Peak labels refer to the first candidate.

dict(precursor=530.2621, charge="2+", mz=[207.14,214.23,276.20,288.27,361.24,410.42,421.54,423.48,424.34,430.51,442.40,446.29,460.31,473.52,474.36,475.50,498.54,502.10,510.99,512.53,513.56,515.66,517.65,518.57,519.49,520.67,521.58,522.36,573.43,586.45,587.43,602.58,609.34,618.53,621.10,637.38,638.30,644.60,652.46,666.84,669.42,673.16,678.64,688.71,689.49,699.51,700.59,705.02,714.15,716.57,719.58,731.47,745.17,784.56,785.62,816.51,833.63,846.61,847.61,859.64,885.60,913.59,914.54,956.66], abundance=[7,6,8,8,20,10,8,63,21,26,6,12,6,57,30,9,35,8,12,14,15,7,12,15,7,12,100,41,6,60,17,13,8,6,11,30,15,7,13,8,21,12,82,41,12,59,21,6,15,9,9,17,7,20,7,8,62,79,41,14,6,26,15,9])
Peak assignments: precursor-H2O++ (521.58), y6 (846.61), y3 (423.48), y4 (586.45), y5 (699.51), y7++ (473.52), y6 13C (847.61), b6 (637.38), b8 (913.59), y5 13C (700.59), y3 13C (424.34), b4 (361.24), b7 (784.56), y4 13C (587.43), b8 13C (914.54), b6 13C (638.30), y8++ (502.10), y2 (276.20), b7 13C (785.62), b3 (214.23), a8 (885.60)
Hits:
1. GGVM[Oxidation]IYFEK, confident
Mods: oxidation on M4
Elemental formula: C49H74N10O14S
Bonds covered: 8 of 8
Neutral mass: 1058.510 Da
Order not shown by the fragments: none

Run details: The sample analysed here came from Selaginella moellendorffii. Sample details: run type: fraction series; material: green tissue; extract: native protein extract, size exclusion chromatography; fraction: SEC fraction 04. Enzyme used for proteolysis: trypsin. Which instrument? Orbitrap Fusion Lumos. MS2 resolution: low (0.5 m/z tolerance).